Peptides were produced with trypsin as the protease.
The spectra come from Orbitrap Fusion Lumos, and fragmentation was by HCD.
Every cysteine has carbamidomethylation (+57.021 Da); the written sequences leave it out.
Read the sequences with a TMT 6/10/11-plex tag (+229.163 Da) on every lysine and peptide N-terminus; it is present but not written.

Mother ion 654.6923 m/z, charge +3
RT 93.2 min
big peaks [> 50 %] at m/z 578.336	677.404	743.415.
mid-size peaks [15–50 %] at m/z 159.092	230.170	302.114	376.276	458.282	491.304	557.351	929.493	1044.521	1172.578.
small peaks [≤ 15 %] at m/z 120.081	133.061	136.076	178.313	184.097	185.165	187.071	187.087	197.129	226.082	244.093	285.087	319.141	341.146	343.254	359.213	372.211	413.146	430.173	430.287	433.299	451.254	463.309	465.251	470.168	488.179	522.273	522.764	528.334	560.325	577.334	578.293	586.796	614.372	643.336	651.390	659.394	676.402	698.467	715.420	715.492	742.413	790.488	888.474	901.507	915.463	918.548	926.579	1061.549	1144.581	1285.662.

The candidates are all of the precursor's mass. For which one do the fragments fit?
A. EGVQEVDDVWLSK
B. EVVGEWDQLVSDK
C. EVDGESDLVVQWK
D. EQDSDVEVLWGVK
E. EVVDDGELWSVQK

Option B.

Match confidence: confident
Explained peaks: 743.415 = b5, 578.336 = y3, 677.404 = y4, 376.276 = y1, 557.351 = b3, 1044.521 = b7, 159.092 = imm. W, 1172.578 = b8, 491.304 = y2, 302.114 = internal WD, 929.493 = b6, 458.282 = b2, 230.170 = whole tag, 790.488 = y5, 614.372 = b4, 244.093 = internal DQ, 715.420 = a5, 359.213 = b1, 430.173 = internal WDQ, 1144.581 = a8, 1285.662 = b9, 187.071 = internal GE, 488.179 = internal GEWD, 560.325 = y3-H2O, 659.394 = y4-H2O, 430.287 = a2, 918.548 = y6